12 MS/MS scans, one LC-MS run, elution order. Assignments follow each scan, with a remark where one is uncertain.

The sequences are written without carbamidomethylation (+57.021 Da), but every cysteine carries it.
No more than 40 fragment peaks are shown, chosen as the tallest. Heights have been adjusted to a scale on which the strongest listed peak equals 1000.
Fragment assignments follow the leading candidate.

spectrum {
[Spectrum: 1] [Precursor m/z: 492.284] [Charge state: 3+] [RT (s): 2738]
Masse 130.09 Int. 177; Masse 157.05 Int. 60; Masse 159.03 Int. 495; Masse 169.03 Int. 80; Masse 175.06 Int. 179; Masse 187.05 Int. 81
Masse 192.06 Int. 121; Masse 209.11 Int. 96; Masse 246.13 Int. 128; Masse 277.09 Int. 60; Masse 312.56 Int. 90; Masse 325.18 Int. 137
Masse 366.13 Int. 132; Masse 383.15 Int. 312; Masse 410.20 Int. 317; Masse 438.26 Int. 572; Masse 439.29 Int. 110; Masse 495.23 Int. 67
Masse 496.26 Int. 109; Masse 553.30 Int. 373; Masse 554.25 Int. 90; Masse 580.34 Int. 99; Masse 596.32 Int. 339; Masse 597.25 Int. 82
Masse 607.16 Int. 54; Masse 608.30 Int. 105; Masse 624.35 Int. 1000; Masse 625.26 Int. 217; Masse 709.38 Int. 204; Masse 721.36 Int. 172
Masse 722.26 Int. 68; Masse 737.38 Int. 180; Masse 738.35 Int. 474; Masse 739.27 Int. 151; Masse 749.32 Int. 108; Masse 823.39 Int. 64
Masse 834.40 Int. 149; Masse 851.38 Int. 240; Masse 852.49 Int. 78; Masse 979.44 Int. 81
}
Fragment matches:
- 624.35: y_6 or b_5
- 438.26: b_4
- 159.03: imm. W
- 738.35: y_7
- 553.30: y_5
- 596.32: a_5
- 383.15: y_3
- 851.38: y_8 or b_7
- 737.38: b_6
- 175.06: y_1
- 721.36: y_7-NH3
- 739.27: y_7 13C
- 834.40: y_8-NH3 or b_7-NH3
- 325.18: b_3
- 366.13: y_3-NH3
- 246.13: y_2
- 192.06: y_3^2
- 439.29: b_4 13C
- 496.26: y_4
- 209.11: y_6^3
- 312.56: y_6^2 or b_5^2
- 554.25: y_5 13C
- 979.44: b_9
- 722.26: y_7-NH3 13C
- 157.05: y_1-H2O
- 277.09: y_5^2
What it could be:
1) RPAIWLNAGLHAR	65%
2) RPAIWLNAGIHAR	30%
Mass alone cannot separate the I and L versions.
Measured neutral mass: 1473.830 Da

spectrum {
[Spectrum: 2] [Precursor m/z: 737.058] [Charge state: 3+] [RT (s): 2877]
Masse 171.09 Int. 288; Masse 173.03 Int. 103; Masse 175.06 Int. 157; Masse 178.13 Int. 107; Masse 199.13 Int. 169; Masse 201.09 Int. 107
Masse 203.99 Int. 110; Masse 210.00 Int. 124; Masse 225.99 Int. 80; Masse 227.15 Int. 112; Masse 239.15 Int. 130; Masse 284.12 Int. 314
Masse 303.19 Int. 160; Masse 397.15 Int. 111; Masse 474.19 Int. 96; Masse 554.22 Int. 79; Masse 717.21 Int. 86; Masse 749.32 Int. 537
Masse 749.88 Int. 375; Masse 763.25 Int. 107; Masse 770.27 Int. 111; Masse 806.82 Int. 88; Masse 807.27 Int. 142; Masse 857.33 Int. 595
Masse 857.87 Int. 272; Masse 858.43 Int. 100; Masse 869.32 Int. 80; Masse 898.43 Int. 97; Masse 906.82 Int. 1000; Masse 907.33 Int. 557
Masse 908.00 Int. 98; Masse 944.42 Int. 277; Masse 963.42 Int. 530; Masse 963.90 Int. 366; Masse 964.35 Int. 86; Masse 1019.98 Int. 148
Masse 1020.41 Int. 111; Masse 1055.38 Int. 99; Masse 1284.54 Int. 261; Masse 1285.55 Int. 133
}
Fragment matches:
- 906.82: y_16^2
- 857.33: y_15^2
- 749.32: y_13^2
- 963.42: y_17^2
- 284.12: b_3
- 171.09: b_2
- 944.42: y_8
- 1284.54: y_11
- 199.13: b_4^2
- 175.06: y_1
- 1019.98: y_18^2
- 807.27: y_14^2
- 1285.55: y_11 13C
- 397.15: b_4
- 1055.38: y_19^2
- 898.43: y_16-NH3^2 or y_16-H2O^2
- 474.19: y_4
- 717.21: y_6
What it could be:
1) VAIIVTDGRPQDQVNEVAER	99%
Modifications: none | Chemical formula: C93H157N29O33 | Cleavages seen: 12 of 19 | Measured neutral mass: 2208.152 Da

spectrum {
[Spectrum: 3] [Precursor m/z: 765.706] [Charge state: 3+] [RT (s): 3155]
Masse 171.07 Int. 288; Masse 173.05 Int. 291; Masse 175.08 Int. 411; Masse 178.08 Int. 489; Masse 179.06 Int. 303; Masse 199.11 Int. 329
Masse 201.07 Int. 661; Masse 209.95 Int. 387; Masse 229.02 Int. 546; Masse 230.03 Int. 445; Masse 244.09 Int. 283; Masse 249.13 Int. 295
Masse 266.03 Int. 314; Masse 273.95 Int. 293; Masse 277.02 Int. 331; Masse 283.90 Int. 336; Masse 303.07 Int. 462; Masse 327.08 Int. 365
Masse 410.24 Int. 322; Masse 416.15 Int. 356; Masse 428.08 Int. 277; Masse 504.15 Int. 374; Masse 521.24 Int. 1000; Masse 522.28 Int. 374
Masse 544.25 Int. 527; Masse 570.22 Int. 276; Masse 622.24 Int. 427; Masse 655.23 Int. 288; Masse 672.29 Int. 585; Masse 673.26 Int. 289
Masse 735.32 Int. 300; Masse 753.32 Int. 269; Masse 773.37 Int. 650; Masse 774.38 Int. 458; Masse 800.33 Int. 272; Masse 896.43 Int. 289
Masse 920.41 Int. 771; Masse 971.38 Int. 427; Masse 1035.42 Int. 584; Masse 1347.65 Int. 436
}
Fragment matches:
- 920.41: y_7
- 773.37: y_6
- 672.29: y_5
- 1035.42: y_8
- 544.25: y_4
- 303.07: y_2
- 971.38: y_16^2
- 175.08: y_1
- 416.15: y_3
- 673.26: y_5 13C
- 655.23: y_5-NH3
- 428.08: a_5
- 753.32: b_14-H2O^2 or b_14-NH3^2
What it could be:
1) GTPVTQQSLTSCDFTQQIQR	90%
Modifications: only the fixed ones | Chemical formula: C95H155N29O35S | Cleavages seen: 9 of 19 | Measured neutral mass: 2294.096 Da

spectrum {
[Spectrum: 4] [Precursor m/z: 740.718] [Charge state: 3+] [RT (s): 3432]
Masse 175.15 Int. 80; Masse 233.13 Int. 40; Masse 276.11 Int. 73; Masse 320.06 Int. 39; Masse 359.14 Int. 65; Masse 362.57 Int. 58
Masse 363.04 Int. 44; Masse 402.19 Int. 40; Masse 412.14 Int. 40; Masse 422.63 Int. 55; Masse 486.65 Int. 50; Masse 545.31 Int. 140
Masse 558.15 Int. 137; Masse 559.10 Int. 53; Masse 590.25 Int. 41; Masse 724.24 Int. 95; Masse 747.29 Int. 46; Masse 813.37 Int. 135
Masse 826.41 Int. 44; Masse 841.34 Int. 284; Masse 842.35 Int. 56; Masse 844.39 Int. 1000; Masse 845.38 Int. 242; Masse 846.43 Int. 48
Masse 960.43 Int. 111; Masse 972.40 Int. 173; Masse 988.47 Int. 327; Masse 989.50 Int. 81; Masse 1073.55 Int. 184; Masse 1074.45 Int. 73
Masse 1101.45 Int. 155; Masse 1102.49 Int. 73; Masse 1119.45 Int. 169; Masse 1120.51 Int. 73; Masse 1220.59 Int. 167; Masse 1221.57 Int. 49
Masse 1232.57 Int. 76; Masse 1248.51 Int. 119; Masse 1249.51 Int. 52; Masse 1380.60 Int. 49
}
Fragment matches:
- 844.39: y_7
- 988.47: b_9
- 841.34: b_8
- 845.38: y_7 13C
- 972.40: y_8
- 1119.45: y_9
- 1220.59: a_11
- 1101.45: b_10
- 545.31: y_4
- 558.15: b_5
- 813.37: a_8
- 1248.51: b_11
- 960.43: a_9
- 724.24: b_7-H2O
- 989.50: b_9 13C
- 175.15: y_1
- 1232.57: y_10
- 1120.51: y_9 13C
- 359.14: b_3
- 842.35: b_8 13C
- 422.63: y_7^2
- 559.10: b_5 13C
- 1249.51: b_11 13C
- 486.65: y_8^2
- 747.29: y_6
- 826.41: y_7-H2O
- 412.14: b_4-H2O
- 402.19: a_4
What it could be:
1) RSDAQPSVFLFKPSDEQLR	99%
Modifications: none | Chemical formula: C98H154N28O31 | Cleavages seen: 10 of 18 | Measured neutral mass: 2219.132 Da

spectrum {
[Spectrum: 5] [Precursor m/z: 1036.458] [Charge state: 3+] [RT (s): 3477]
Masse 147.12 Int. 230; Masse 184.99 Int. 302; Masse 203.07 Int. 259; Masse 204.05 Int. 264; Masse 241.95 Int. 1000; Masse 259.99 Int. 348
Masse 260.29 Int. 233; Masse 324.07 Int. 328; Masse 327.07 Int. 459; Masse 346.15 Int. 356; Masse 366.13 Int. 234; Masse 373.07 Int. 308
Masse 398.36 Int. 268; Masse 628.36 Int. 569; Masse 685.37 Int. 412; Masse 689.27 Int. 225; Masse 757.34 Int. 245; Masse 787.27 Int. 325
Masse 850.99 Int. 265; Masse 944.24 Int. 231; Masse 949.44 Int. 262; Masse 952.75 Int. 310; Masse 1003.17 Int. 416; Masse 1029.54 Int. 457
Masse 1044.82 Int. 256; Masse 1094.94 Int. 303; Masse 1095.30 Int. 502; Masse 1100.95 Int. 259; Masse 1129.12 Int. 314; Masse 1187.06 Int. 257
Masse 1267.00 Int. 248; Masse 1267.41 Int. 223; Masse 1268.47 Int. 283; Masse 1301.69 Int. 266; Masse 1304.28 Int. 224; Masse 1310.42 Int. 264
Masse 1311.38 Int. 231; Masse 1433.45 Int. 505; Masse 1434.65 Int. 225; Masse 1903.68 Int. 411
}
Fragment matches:
- 241.95: b_3-H2O or y_2-H2O
- 628.36: y_6
- 1433.45: y_14
- 1095.30: y_21^2
- 1029.54: y_11
- 685.37: y_7
- 1903.68: y_18
- 952.75: y_18^2
- 373.07: y_3 or b_4
- 184.99: b_2-H2O
- 1301.69: y_25-H2O^2
- 1310.42: y_25^2
- 203.07: b_2
- 1267.00: y_24^2
- 260.29: y_2
- 147.12: y_1
What it could be:
1) DSGIDSPSCSVVGEHFCEDSGEAGPGTIIK	90%
Modifications: only the fixed ones | Chemical formula: C128H199N35O51S2 | Cleavages seen: 11 of 29 | Measured neutral mass: 3106.352 Da

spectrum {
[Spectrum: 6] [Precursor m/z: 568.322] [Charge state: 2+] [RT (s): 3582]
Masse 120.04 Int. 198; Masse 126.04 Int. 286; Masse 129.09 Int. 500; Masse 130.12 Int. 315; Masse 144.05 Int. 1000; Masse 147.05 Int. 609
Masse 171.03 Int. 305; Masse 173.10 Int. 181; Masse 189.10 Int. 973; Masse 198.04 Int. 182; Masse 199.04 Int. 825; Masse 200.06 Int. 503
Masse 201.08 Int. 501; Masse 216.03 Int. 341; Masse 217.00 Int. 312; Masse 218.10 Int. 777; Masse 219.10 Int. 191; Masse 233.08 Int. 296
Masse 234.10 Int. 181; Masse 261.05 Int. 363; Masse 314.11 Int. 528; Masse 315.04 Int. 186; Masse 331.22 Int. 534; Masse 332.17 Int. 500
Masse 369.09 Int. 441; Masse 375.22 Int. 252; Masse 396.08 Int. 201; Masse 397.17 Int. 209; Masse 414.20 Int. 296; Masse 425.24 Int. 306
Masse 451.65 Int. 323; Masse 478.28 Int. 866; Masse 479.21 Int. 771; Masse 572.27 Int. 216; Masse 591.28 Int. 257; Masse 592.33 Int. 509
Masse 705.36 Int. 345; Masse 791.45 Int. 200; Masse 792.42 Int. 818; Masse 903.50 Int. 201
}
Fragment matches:
- 189.10: a_2
- 478.28: y_4
- 199.04: b_2-H2O
- 218.10: y_2
- 147.05: y_1
- 331.22: y_3
- 129.09: y_1-H2O
- 414.20: b_4-H2O
- 591.28: y_5
- 396.08: y_7^2
- 791.45: y_7
- 120.04: imm. F
What it could be:
1) DTQSIIFLAK	99%
Modifications: none | Chemical formula: C52H86N12O16 | Cleavages seen: 6 of 9 | Measured neutral mass: 1134.629 Da

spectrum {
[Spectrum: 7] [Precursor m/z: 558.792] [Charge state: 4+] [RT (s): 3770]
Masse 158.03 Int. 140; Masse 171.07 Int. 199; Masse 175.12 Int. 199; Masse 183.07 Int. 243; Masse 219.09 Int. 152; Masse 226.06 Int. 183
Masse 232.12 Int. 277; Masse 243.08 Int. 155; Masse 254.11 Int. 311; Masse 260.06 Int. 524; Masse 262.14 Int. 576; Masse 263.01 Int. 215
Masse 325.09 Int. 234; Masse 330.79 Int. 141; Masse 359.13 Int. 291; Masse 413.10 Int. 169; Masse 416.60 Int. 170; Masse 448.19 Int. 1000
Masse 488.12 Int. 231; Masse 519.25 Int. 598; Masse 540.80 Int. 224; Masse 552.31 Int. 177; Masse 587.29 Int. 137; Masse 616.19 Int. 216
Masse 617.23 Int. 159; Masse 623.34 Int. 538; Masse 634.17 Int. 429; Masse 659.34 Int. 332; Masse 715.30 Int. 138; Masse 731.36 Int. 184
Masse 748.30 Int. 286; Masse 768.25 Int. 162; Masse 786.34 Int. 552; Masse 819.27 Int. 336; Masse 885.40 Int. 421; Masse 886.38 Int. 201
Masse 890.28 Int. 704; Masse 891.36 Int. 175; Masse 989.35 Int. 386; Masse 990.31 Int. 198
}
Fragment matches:
- 448.19: y_4
- 890.28: y_9
- 519.25: y_5
- 262.14: y_2
- 786.34: b_8
- 623.34: b_7
- 260.06: y_5^2
- 634.17: y_6
- 885.40: b_9
- 989.35: y_10
- 819.27: y_8
- 748.30: y_7
- 886.38: b_9 13C
- 175.12: y_1
- 171.07: b_2
- 990.31: y_10 13C
- 552.31: b_6
- 891.36: y_9 13C
- 158.03: y_1-NH3
- 715.30: y_14-NH3^2 or y_14-H2O^2
What it could be:
1) GLKPGVAYVVCVVAANDAGESR	99%
Modifications: only the fixed ones | Chemical formula: C96H158N28O31S | Cleavages seen: 14 of 21 | Measured neutral mass: 2231.139 Da

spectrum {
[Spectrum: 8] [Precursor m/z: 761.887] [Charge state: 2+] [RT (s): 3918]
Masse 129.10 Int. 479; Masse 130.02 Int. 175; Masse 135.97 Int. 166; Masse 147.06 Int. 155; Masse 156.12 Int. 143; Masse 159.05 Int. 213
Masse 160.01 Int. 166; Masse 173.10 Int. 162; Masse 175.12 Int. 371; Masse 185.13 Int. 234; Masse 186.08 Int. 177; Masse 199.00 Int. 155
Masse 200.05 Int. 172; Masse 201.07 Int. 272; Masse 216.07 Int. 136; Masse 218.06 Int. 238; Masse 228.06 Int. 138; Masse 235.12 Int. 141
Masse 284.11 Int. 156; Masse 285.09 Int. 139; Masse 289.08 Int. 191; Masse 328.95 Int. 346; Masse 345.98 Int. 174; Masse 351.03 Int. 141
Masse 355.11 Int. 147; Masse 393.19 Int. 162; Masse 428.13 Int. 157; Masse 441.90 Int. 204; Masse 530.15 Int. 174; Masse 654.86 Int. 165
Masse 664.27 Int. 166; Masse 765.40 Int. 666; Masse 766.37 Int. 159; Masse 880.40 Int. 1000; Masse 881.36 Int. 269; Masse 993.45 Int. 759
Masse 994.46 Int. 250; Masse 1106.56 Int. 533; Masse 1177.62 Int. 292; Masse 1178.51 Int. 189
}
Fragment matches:
- 880.40: y_8
- 993.45: y_9
- 765.40: y_7
- 1106.56: y_10
- 175.12: y_1
- 328.95: b_3-NH3
- 1177.62: y_11
- 881.36: y_8 13C
- 994.46: y_9 13C
- 218.06: b_2
- 1178.51: y_11 13C
- 345.98: b_3
- 530.15: b_5
- 200.05: b_2-H2O
- 664.27: y_6
- 766.37: y_7 13C
What it could be:
1) GCQALLDTGTAFLR	99%
Modifications: only the fixed ones | Chemical formula: C65H107N19O21S | Cleavages seen: 8 of 13 | Measured neutral mass: 1521.759 Da

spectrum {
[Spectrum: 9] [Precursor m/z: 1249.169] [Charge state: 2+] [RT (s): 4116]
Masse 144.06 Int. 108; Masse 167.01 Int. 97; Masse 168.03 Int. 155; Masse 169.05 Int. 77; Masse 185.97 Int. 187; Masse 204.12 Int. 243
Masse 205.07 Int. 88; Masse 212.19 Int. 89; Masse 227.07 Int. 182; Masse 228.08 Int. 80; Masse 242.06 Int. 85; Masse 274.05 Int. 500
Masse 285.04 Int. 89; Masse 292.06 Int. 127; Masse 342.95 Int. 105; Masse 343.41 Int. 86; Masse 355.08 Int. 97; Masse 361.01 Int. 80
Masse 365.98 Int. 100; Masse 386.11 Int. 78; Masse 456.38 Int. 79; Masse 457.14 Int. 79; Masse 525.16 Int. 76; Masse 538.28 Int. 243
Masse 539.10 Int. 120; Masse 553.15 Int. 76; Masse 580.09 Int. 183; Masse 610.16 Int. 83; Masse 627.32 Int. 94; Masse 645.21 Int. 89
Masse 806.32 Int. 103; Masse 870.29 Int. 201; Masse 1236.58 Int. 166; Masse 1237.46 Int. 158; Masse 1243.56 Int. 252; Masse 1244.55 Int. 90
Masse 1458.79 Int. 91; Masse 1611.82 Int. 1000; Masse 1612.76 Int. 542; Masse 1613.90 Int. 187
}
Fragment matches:
- 1611.82: y_15
- 1612.76: y_15 13C
- 1243.56: y_11
- 1236.58: b_13-H2O
- 1237.46: b_13-H2O 13C
- 806.32: y_15^2
- 627.32: b_7-H2O
- 1244.55: y_11 13C
- 645.21: b_7
- 242.06: b_3-H2O
- 361.01: b_4
- 456.38: b_5-H2O
What it could be:
1) STATINGLKPGVDYTITVYAVTGR	60%
Measured neutral mass: 2496.323 Da

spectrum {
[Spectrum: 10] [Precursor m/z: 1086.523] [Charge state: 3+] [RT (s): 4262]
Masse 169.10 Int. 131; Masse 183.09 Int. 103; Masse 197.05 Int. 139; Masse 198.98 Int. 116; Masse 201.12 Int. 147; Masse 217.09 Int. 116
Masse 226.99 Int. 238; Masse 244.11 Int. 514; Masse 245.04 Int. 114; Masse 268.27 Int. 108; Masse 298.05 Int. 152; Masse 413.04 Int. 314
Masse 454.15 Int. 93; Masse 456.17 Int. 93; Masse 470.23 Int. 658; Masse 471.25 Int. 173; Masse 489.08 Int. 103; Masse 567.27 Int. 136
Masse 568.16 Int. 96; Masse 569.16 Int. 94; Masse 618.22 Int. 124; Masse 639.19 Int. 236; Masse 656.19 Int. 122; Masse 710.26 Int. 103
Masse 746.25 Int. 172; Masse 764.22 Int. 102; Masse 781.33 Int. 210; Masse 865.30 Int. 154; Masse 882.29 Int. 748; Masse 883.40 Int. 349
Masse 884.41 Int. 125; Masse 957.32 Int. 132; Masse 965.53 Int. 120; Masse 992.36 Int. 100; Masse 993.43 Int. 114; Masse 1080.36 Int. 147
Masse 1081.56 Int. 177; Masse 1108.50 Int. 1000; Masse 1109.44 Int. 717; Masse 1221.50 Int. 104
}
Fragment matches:
- 1108.50: y_10
- 882.29: y_8
- 1109.44: y_10 13C
- 470.23: y_4
- 244.11: y_2
- 883.40: y_8 13C
- 639.19: y_6-NH3
- 471.25: y_4 13C
- 865.30: y_8-NH3
- 201.12: b_2
- 567.27: b_6
- 656.19: y_6
- 993.43: y_9-H2O
- 1221.50: y_11
- 183.09: b_2-H2O
- 992.36: b_11-NH3
What it could be:
1) EAVPVASGLGQAPNPFEDEQLPEPEADPEPK	90%
Modifications: none | Chemical formula: C143H217N35O52 | Cleavages seen: 8 of 30 | Measured neutral mass: 3256.547 Da

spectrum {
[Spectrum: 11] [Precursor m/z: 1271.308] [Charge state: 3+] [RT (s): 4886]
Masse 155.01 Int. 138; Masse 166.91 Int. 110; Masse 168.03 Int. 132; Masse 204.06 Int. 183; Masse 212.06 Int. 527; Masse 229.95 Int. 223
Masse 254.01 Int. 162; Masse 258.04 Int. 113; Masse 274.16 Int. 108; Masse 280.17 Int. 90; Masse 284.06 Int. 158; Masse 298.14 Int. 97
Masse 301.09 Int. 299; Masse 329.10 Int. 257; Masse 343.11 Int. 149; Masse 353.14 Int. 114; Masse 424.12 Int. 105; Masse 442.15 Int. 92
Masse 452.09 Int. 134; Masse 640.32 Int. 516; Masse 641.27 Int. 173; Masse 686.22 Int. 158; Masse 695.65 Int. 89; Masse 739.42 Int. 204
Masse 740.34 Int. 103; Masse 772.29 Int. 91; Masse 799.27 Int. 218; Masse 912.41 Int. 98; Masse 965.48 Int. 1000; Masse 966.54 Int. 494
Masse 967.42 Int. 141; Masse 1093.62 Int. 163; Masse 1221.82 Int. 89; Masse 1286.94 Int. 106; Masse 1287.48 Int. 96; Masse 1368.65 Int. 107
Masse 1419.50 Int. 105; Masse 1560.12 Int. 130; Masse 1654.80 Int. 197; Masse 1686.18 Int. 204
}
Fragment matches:
- 965.48: y_9
- 212.06: b_3-H2O
- 640.32: y_6
- 966.54: y_9 13C
- 301.09: a_4
- 329.10: b_4
- 229.95: b_3
- 1686.18: y_31^2
- 739.42: y_7
- 641.27: y_6 13C
- 1093.62: y_10
- 1368.65: y_12
- 1286.94: y_23^2 or b_25-H2O^2
- 424.12: b_5-H2O
- 740.34: y_7 13C
- 442.15: b_5
What it could be:
1) ASAVLPGVSESEILSNEVFQEAGEM[+15.9949]KQPEVPSPLAR	90%
Modifications: oxidation on M25 | Chemical formula: C165H267N43O58S | Cleavages seen: 8 of 35 | Measured neutral mass: 3810.902 Da

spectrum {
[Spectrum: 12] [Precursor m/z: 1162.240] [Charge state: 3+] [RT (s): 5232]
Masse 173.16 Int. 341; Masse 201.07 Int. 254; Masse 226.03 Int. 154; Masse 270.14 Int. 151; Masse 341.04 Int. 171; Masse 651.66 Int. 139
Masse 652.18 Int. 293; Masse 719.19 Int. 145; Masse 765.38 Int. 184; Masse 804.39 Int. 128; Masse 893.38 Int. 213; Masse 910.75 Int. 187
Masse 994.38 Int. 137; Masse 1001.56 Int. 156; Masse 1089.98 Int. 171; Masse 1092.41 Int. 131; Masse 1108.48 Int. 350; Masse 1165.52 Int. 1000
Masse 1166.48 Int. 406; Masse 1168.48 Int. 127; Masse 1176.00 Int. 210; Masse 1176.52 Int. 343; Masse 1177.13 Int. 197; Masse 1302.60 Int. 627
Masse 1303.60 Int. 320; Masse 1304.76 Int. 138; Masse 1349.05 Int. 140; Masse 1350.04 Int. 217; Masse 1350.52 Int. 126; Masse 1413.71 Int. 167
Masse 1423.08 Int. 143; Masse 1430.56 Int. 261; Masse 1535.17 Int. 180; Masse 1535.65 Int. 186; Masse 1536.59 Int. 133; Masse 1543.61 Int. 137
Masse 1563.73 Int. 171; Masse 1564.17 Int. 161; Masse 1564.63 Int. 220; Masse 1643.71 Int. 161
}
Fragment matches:
- 1165.52: y_11
- 1302.60: y_12
- 1166.48: y_11 13C
- 1108.48: y_10
- 1176.52: y_20^2
- 173.16: a_2
- 1303.60: y_12 13C
- 652.18: y_5
- 1430.56: y_13
- 201.07: b_2
- 893.38: y_8
- 1535.65: y_26^2
- 765.38: y_6
- 341.04: b_4-H2O
- 1563.73: y_27^2
- 1413.71: y_24-H2O^2 or y_13-NH3
- 270.14: b_3-H2O or y_4^2
- 1423.08: y_24^2
- 1349.05: y_23^2
- 994.38: y_9
- 1543.61: y_14
- 1092.41: b_19^2
What it could be:
1) SLSAGPQFCADRPFLFFIQHGNTGAILFCGR	99%
Modifications: only the fixed ones | Chemical formula: C158H234N44O42S2 | Cleavages seen: 15 of 30 | Measured neutral mass: 3483.698 Da

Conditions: The protease here was trypsin. Which fragmentation method? HCD. Expect fragment mass errors of up to 0.5 m/z.